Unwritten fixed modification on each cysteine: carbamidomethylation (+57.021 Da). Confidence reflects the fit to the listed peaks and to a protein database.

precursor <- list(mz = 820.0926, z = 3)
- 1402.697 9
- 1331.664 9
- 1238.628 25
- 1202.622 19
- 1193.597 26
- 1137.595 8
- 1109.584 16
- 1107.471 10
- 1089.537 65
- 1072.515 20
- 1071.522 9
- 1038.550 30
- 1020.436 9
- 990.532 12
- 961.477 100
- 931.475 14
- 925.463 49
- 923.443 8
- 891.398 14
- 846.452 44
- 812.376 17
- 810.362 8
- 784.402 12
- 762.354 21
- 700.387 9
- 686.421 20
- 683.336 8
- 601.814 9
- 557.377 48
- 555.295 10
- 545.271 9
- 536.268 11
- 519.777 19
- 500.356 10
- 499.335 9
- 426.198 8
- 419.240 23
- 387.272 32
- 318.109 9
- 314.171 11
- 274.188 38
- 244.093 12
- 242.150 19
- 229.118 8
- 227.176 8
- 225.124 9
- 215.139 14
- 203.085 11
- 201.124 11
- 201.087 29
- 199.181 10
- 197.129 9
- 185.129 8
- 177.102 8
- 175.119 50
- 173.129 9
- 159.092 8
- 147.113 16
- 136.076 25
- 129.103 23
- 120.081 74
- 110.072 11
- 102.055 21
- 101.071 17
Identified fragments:
* 175.119 = y1
* 274.188 = y2
* 387.272 = y3
* 500.356 = y4
* 557.377 = y5
* 686.421 = y6
* 846.452 = y7
* 961.477 = y8
* 1089.537 = y9
* 545.271 = y9(2+)
* 1202.622 = y10
* 601.814 = y10(2+)
* 1331.664 = y11
* 1402.697 = y12
* 244.093 = b2
* 1071.522 = y9-H2O
* 1072.515 = y9-NH3
* 536.268 = y9-H2O(2+)
* 426.198 = b4-H2O
* 683.336 = b6-H2O
* 812.376 = b7-H2O
* 925.463 = b8-H2O
* 1038.550 = b9-H2O
* 519.777 = b9-H2O(2+)
* 1109.584 = b10-H2O
* 555.295 = b10-H2O(2+)
* 1238.628 = b11-H2O
* 102.055 = a1
* 173.129 = int LS-CO
* 185.129 = int IA
* 199.181 = int LI-CO
* 201.087 = int AE
* 201.124 = int LS
* 227.176 = int LI
* 242.150 = int LQ
* 314.171 = int IAE
* 101.071 = imm Q
Top hit: Q(deam)NLSKEELIAELQDCEGLIVR (confidence 0.45) / QN(deam)LSKEELIAELQDCEGLIVR (confidence 0.30) / QNLSKEELIAELQDCEGLIVR isolated at M+1 (confidence 0.15)

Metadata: organism=Homo sapiens. Proteins were cut into peptides with trypsin. Which fragmentation method? HCD.